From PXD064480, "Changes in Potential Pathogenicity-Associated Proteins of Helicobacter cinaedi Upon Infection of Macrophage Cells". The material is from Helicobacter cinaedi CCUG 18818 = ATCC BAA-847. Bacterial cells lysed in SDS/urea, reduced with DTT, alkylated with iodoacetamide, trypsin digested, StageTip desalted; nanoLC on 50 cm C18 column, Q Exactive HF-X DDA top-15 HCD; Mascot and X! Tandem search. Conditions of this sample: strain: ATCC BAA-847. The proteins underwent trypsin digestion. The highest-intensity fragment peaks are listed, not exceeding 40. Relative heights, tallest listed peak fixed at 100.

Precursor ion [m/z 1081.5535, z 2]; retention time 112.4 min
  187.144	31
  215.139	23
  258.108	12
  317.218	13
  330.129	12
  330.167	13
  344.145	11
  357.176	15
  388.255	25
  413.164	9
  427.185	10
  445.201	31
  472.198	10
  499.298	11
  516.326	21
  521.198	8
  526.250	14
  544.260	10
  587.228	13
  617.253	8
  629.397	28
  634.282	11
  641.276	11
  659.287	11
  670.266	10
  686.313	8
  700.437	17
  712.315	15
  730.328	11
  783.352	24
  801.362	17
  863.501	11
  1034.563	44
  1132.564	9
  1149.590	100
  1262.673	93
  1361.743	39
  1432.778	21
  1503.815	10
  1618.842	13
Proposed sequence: TLDDVDAAVIN[Deamidated]GNYALQAGLK, 98%
Calculated monoisotopic mass: 2161.0903 Da
Bonds covered: 14 of 20
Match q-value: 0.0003
Taxon: Helicobacter cinaedi
Neutral mass: 2161.092 Da
Assignments: 187.144 is a2 | 215.139 is b2 | 258.108 is int. DAA | 317.218 is y3 | 330.129 is int. DDV | 330.167 is b3 | 344.145 is int. LDD | 357.176 is int. VDAA | 388.255 is y4 | 427.185 is b4-H2O | 526.250 is b5-H2O | 544.260 is b5 | 629.397 is y6 | 641.276 is b6-H2O | 659.287 is b6 | 700.437 is y7 | 712.315 is b7-H2O | 730.328 is b7 | 783.352 is b8-H2O | 801.362 is b8 | 863.501 is y8 | 1034.563 is y10 | 1132.564 is y11-NH3 | 1149.590 is y11 | 1262.673 is y12 | 1361.743 is y13 | 1432.778 is y14 | 1503.815 is y15 | 1618.842 is y16